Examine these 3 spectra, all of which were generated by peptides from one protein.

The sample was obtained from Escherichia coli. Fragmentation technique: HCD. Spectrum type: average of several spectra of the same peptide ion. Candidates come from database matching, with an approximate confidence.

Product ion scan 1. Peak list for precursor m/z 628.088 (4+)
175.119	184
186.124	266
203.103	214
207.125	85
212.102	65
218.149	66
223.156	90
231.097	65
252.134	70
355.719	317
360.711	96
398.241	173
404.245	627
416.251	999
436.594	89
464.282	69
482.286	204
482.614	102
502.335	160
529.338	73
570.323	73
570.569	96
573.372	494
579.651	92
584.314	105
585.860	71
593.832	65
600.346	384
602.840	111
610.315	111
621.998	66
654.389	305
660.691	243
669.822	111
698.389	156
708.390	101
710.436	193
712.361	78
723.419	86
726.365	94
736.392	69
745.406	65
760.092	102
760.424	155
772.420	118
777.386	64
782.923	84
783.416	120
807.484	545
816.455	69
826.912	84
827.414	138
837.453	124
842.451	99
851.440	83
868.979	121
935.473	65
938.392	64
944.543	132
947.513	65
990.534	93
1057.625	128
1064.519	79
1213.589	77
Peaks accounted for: 175.119: y1; 502.335: y4; 573.372: y5; 710.436: y6; 355.719: y6++; 807.484: y7; 404.245: y7++; 944.543: y8; 1057.625: y9; 585.860: y10++; 654.389: y11++; 436.594: y11+++; 482.286: y12+++; 868.979: y14++; 579.651: y14+++; 990.534: y17++; 660.691: y17+++; 698.389: y18+++; 760.424: y19+++; 570.569: y19++++; 231.097: b2; 745.406: b19+++; 186.124: y3-H2O++; 203.103: a2; 482.614: y12+++ isotope
Possible identities:
- TEK(cm)LSGVYEHHILHPHALLTR | 0.99

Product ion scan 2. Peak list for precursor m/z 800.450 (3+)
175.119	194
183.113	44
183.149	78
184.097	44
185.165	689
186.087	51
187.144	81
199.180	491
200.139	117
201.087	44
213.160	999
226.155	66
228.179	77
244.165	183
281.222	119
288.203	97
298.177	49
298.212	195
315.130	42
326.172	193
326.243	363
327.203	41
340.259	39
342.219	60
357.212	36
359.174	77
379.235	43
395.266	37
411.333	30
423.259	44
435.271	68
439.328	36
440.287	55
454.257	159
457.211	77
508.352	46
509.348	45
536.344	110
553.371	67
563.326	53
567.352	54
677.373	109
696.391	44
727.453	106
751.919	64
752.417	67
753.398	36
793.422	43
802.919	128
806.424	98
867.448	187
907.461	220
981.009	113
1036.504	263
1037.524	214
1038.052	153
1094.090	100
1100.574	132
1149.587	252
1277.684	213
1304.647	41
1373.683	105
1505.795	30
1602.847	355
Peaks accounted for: 175.119: y1; 288.203: y2; 435.271: y3; 563.326: y4; 677.373: y5; 907.461: y7; 1036.504: y8; 1149.587: y9; 1277.684: y10; 1505.795: y11; 753.398: y11++; 1602.847: y12; 867.448: y13++; 981.009: y15++; 1094.090: y17++; 213.160: b2; 326.243: b3; 439.328: b4; 553.371: b5; 793.422: y12-NH3++; 536.344: b5-NH3; 185.165: a2; 411.333: a4; 298.177: internal PK(succ)-CO; 326.172: internal PK(succ); 340.259: internal LIL; 357.212: internal K(succ)K; 359.174: internal NLM; 457.211: internal MPK(succ); 567.352: internal PK(succ)KI; 696.391: internal PK(succ)KIE; 1037.524: y8 isotope
Possible identities:
- VLILNLMPK(succ)KIETENQFLR | 0.95
- VLILNLMPKK(succ)IETENQFLR | 0.05
Too few site-determining ions to place the modification firmly.

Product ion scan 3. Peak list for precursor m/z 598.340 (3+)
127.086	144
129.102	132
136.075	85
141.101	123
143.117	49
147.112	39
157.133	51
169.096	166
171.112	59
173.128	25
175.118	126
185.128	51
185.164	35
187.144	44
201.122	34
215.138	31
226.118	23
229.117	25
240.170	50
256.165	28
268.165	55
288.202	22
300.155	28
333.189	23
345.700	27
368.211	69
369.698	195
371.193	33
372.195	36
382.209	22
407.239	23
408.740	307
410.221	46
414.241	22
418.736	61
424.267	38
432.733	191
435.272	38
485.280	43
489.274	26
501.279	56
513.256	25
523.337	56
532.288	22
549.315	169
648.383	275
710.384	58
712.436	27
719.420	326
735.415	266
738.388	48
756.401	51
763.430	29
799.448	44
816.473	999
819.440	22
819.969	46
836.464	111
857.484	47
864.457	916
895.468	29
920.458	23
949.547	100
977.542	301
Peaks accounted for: 175.118: y1; 288.202: y2; 435.272: y3; 549.315: y4; 648.383: y5; 719.420: y6; 816.473: y7; 408.740: y7++; 763.430: y13++; 819.969: y14++; 268.165: b2; 424.267: b3; 523.337: b4; 735.415: b6; 368.211: b6++; 864.457: b7; 432.733: b7++; 977.542: b8; 489.274: b8++; 532.288: y4-NH3; 799.448: y7-NH3; 407.239: b3-NH3; 127.086: a1; 240.170: a2; 836.464: a7; 949.547: a8; 141.101: internal PA-CO; 143.117: internal AV-CO; 169.096: internal PA; 171.112: internal AV; 382.209: internal PAVN
Possible identities:
- (cam)-PIRVPDELPAVNFLR | 0.99

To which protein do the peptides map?
Homoserine O-succinyltransferase (metAS, P07623).

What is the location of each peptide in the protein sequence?
PIRVPDELPAVNFLR (2-16), VLILNLMPKKIETENQFLR (38-56), TEKLSGVYEHHILHPHALLTR (161-181).

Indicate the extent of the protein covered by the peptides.
Residues covered: 55; residues in the protein: 309; coverage: 18%.